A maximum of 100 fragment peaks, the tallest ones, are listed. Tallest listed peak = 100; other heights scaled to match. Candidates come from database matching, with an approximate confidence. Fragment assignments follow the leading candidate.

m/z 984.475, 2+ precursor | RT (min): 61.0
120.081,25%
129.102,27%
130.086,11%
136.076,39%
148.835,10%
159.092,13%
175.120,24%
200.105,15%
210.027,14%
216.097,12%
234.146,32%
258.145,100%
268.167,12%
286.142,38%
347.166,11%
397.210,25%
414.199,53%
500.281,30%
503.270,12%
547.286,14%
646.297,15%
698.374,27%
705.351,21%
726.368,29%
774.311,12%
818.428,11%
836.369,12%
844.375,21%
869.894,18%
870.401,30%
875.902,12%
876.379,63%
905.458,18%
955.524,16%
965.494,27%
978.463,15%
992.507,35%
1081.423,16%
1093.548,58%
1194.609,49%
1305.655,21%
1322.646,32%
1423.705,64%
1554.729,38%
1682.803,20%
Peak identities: 175.120 = y1 +R, 347.166 = y3 +GD, 547.286 = y5 +SL, 705.351 = y7 +SA, 818.428 = y8 +L, 905.458 = y9 +S, 992.507 = y10 +S, 1093.548 = y11 +T, 1194.609 = y12 +T, 1322.646 = y13 +Q, 1423.705 = y14 +T, 1554.729 = y15 +M, 1682.803 = y16 +Q, 286.142 = b2 +[Carbamidomethyl]-DI, 414.199 = b3 +Q, 646.297 = b5 +MT, 258.145 = a2
Putative IDs:
1. [Carbamidomethyl]-DIQMTQTTSSLSASLGDR | 65%
2. D[Carbamidomethyl]IQMTQTTSSLSASLGDR | 5%
The fragments leave the site open.

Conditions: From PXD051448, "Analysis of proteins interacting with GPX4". Organism(s): Homo sapiens. Digestion protease: trypsin. Instrument and fragmentation method: LTQ Orbitrap, HCD.